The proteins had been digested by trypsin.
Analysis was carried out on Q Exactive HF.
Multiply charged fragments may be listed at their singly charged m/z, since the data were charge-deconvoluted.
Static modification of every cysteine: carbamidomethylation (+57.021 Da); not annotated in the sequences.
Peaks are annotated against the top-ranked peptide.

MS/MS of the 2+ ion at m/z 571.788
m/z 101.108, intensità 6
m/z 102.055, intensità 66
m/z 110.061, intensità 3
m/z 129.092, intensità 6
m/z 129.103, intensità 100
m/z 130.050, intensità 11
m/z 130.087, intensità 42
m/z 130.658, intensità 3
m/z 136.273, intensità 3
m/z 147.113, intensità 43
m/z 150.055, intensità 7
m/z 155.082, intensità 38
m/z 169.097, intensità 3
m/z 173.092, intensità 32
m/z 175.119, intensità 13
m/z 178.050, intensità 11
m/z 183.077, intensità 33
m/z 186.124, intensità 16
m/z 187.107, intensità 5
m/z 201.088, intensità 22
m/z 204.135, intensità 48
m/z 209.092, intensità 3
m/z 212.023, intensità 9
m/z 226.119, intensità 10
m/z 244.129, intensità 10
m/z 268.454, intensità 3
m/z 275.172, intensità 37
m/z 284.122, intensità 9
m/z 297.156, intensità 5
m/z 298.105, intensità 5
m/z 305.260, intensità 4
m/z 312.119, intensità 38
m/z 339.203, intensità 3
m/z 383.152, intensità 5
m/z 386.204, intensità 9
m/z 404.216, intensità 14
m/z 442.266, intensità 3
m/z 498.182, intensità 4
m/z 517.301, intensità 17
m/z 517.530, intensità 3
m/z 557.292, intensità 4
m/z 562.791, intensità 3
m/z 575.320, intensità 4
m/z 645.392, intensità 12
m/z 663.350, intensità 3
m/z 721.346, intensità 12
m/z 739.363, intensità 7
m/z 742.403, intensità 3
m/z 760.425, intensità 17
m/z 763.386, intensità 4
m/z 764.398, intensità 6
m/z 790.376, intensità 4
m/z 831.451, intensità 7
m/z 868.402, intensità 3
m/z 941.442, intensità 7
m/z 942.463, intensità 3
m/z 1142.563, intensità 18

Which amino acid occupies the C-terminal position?
Lysine, i.e. K.

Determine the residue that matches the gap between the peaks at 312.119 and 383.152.
Observed 71.033, residue mass 71.037, matched to alanine (A).

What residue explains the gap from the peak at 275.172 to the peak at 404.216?
Observed difference: 129.044. Matching residue: glutamate (E). Residue mass: 129.043.

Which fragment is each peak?
147.113 y1 +K; 204.135 y2 +G; 275.172 y3 +A; 404.216 y4 +E; 517.301 y5 +L; 645.392 y6 +K; 760.425 y7 +D; 831.451 y8 +A; 183.077 b2 +[Gln->pyro-Glu]-QA; 312.119 b3 +E; 383.152 b4 +A; 498.182 b5 +D; 739.363 b7 +KL; 868.402 b8 +E; 129.103 y1-18; 130.087 y1-17; 186.124 y2-18; 187.107 y2-17; 386.204 y4-18; 742.403 y7-18; 721.346 b7-18; 155.082 a2; 284.122 a3; 562.791 p-18(2+); 1142.563 p; 173.092 AE-28 internal; 201.088 AE internal; 244.129 DK internal; 442.266 KLEA internal; 101.108 immonium K; 102.055 immonium E

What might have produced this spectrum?
[Gln->pyro-Glu]-QAEADKLEAGK (secure)

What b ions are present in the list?
b2, b3, b4, b5, b7 and b8.